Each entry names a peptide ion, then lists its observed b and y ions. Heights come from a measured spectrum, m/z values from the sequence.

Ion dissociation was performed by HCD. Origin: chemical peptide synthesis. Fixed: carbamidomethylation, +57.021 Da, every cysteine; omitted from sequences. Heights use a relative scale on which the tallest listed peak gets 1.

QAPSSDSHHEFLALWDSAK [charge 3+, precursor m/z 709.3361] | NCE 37
147.113 0.847 y1; 200.103 0.501 b2;
218.150 0.437 y2; 297.156 0.075 b3;
305.182 1.000 y3; 420.209 0.634 y4;
606.288 0.762 y5; 612.257 0.089 b11++;
658.835 0.174 y11++; 719.372 0.448 y6;
727.365 0.069 y12++; 770.881 0.076 y13++;
790.409 0.540 y7; 903.493 0.246 y8;
915.426 0.250 y16++; 963.953 0.281 y17++;
1050.562 0.343 y9; 1179.604 0.338 y10;
1316.663 0.226 y11

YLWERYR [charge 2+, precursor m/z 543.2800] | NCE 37
175.119 1.000 y1; 277.155 0.425 b2;
312.167 0.067 y4++; 338.182 0.452 y2;
405.206 0.698 y5++; 461.748 0.834 y6++;
463.234 0.094 b3; 494.283 0.247 y3;
592.277 0.053 b4; 623.326 0.238 y4;
748.378 0.392 b5; 809.405 0.711 y5;
911.441 0.083 b6; 922.489 0.180 y6

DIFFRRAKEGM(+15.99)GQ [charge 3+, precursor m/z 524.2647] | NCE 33
147.076 1.000 y1; 204.098 0.393 y2;
229.118 0.148 b2; 351.133 0.012 y3;
376.187 0.025 b3; 408.155 0.007 y4;
418.232 0.064 b6++; 446.719 0.009 y8++;
453.751 0.016 b7++; 517.798 0.103 b8++;
582.320 0.133 b9++; 598.304 0.021 y10++;
610.830 0.270 b10++; 671.838 0.152 y11++;
679.356 0.021 b5; 684.348 0.413 b11++;
712.859 0.617 b12++

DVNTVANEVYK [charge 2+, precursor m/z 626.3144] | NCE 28
147.113 0.063 y1; 215.103 0.265 b2;
310.176 0.173 y2; 329.146 0.116 b3;
409.245 0.080 y3; 430.193 0.159 b4;
462.245 0.010 y8++; 519.267 0.015 y9++;
529.262 0.020 b5; 538.287 0.051 y4;
652.330 0.164 y5; 723.367 1.000 y6;
822.436 0.512 y7; 923.483 0.306 y8;
1037.526 0.464 y9

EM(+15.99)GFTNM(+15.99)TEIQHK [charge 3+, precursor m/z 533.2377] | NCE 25
147.113 0.041 y1; 263.161 0.010 y4++;
277.085 0.037 b2; 284.172 0.063 y2;
378.206 0.025 y6++; 412.230 0.038 y3;
451.724 0.052 y7++; 508.745 0.138 y8++;
525.314 0.084 y4; 559.269 0.526 y9++;
632.803 0.099 y10++; 654.357 0.079 y5;
661.314 1.000 y11++; 696.266 0.025 b6;
734.832 0.021 y12++; 755.405 0.116 y6;
902.440 0.031 y7; 1016.483 0.020 y8;
1117.531 0.007 y9

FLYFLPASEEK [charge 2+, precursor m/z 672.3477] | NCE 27
147.113 0.007 y1; 261.160 0.544 b2;
276.155 0.019 y2; 330.664 0.009 y6++;
387.206 0.024 y7++; 405.198 0.013 y3;
424.223 0.311 b3; 492.230 0.037 y4;
542.271 0.032 y9++; 563.267 0.021 y5;
571.292 0.089 b4; 598.814 0.004 y10++;
660.320 1.000 y6; 684.376 0.035 b5;
773.404 0.378 y7; 852.465 0.002 b7;
920.472 0.437 y8; 1083.536 0.626 y9;
1196.620 0.028 y10

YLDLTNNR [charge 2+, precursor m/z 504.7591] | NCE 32
175.119 0.030 y1; 277.155 0.116 b2;
289.162 0.018 y2; 309.172 0.004 y5++;
392.182 0.127 b3; 403.205 0.063 y3;
423.227 0.003 y7++; 504.252 0.249 y4;
505.266 0.039 b4; 617.337 0.295 y5;
732.363 1.000 y6; 845.448 0.164 y7

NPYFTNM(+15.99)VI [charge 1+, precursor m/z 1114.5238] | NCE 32
212.103 0.368 b2; 375.166 1.000 b3;
378.206 0.161 y3; 492.249 0.074 y4;
522.235 0.360 b4; 593.296 0.059 y5;
623.282 0.217 b5; 737.325 0.139 b6;
884.361 0.192 b7; 983.429 0.116 b8;
1000.481 0.126 y8

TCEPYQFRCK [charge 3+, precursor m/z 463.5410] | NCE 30
147.113 0.071 y1; 262.086 0.303 b2;
305.660 0.015 y4++; 307.143 0.041 y2;
369.689 0.035 y5++; 391.128 0.043 b3;
451.221 0.150 y6++; 488.181 0.012 b4;
499.747 1.000 y7++; 564.269 0.159 y8++;
610.313 0.245 y4; 644.284 0.194 y9++;
738.372 0.223 y5; 901.435 0.184 y6;
998.488 0.221 y7

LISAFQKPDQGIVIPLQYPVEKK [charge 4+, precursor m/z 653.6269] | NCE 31
147.113 0.038 y1; 227.175 0.487 b2;
275.208 0.078 y2; 300.689 0.036 y5++;
314.207 0.091 b3; 382.221 0.024 y6++;
385.245 0.014 b4; 446.250 0.020 y7++;
502.792 0.015 y8++; 503.319 0.022 y4;
532.313 0.011 b5; 551.319 0.848 y9++;
593.317 0.059 b11++; 600.372 0.312 y5;
607.861 0.154 y10++; 649.859 0.041 b12++;
651.379 0.012 y17+++; 657.395 0.031 y11++;
660.372 0.018 b6; 699.393 0.056 b13++;
742.448 0.016 y13++; 743.088 0.026 y19+++;
755.935 0.010 b14++; 763.435 0.177 y6;
766.767 0.025 y20+++; 795.777 0.144 y21+++;
806.477 0.007 y14++; 833.472 0.012 y22+++;
891.493 0.118 y7; 912.517 0.060 y16++;
976.564 0.025 y17++; 1004.578 0.064 y8;
1040.594 0.009 y18++; 1101.630 1.000 y9;
1104.625 0.031 b20++; 1128.605 0.008 b10;
1185.626 0.015 b11; 1214.714 0.095 y10;
1313.783 0.061 y11; 1397.779 0.013 b13;
1510.863 0.006 b14